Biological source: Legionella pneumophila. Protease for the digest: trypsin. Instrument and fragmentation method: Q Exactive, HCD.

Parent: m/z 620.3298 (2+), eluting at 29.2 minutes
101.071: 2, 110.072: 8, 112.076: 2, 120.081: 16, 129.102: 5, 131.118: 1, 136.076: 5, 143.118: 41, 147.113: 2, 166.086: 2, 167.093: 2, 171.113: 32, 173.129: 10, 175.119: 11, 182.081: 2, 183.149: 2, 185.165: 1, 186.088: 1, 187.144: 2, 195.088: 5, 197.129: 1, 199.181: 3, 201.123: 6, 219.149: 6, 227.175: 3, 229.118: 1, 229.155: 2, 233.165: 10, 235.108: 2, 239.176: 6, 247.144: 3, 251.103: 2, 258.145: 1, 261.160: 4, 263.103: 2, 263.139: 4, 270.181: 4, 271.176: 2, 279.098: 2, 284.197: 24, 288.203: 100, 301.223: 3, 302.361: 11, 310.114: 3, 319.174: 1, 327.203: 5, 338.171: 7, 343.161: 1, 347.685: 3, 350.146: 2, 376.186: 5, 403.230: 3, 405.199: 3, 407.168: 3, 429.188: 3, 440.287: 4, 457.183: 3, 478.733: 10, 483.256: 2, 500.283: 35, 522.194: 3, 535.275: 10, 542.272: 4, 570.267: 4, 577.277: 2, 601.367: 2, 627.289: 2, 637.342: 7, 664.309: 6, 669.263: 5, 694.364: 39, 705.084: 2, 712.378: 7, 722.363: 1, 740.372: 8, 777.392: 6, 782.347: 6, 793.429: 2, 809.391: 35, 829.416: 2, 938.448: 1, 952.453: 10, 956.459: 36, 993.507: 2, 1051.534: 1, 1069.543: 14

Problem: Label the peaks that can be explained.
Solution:
175.119: y1 +R
288.203: y2 +L
403.230: y3 +D
500.283: y4 +P
637.342: y5 +H
319.174: y5^2
694.364: y6 +G
347.685: y6^2
809.391: y7 +D
405.199: y7^2
956.459: y8 +F
478.733: y8^2
1069.543: y9 +L
535.275: y9^2
171.113: b2 +GI
284.197: b3 +L
740.372: b7
952.453: b9 +PD
271.176: y2-NH3
483.256: y4-NH3
938.448: y8-H2O
1051.534: y9-H2O
722.363: b7-H2O
143.118: a2
712.378: a7
167.093: int. GH-CO
195.088: int. GH
199.181: int. IL-CO
201.123: int. DL-CO
227.175: int. IL
229.118: int. DL
233.165: int. LF-CO
235.108: int. FD-CO
261.160: int. LF
263.103: int. FD
310.114: int. DGH
350.146: int. HPD
376.186: int. LFD
407.168: int. DGHP
457.183: int. FDGH
110.072: imm(H)
120.081: imm(F)

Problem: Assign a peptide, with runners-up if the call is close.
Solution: GILFDGHPDLR
Chance of being right: 0.99